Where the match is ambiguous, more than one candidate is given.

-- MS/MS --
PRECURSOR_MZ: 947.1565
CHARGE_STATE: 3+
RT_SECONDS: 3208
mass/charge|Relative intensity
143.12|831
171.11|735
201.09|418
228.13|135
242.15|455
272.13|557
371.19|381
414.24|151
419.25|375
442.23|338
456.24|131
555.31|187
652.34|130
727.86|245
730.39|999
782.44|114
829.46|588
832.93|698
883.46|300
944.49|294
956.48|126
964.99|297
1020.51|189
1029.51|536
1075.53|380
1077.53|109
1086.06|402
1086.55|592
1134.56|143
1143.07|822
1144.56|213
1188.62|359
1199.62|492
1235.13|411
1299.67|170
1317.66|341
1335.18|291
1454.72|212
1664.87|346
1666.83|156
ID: AVAEALNLEYTPLHE(me)VMDVPVDLMR
Confidence: 0.50
Precursor neutral mass: 2838.448 Da
Peak identities: 143.12 a2; 171.11 b2; 201.09 int. AE; 228.13 int. LN; 242.15 b3; 272.13 int. AEA; 371.19 b4; 414.24 a5; 419.25 y3; 442.23 b5; 555.31 b6; 652.34 b7-NH3; 727.86 y12 2+; 730.39 y6; 782.44 b8; 829.46 y7; 832.93 y14 2+; 883.46 y15 2+; 944.49 y8; 956.48 y16-NH3 2+; 964.99 y16 2+; 1020.51 y17-H2O 2+; 1029.51 y17 2+; 1075.53 y9; 1086.06 y18 2+; 1134.56 y19-NH3 2+; 1143.07 y19 2+; 1199.62 y20 2+; 1235.13 y21 2+; 1299.67 y22 2+; 1317.66 y11; 1335.18 y23 2+; 1454.72 y12; 1664.87 y14

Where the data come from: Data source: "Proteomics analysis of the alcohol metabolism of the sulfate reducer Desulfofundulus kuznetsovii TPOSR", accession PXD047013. The biological material was derived from Desulfofundulus sp. TPOSR. Sample details: strain: TPOSR (DSM 110707); genome: GCF_011393055.1; material: cells; treatment: lactate (20 mM) as electron donor; time: mid-exponential phase. Protein digestion was performed with trypsin. Fragmentation: HCD; instrument: Orbitrap Exploris 480.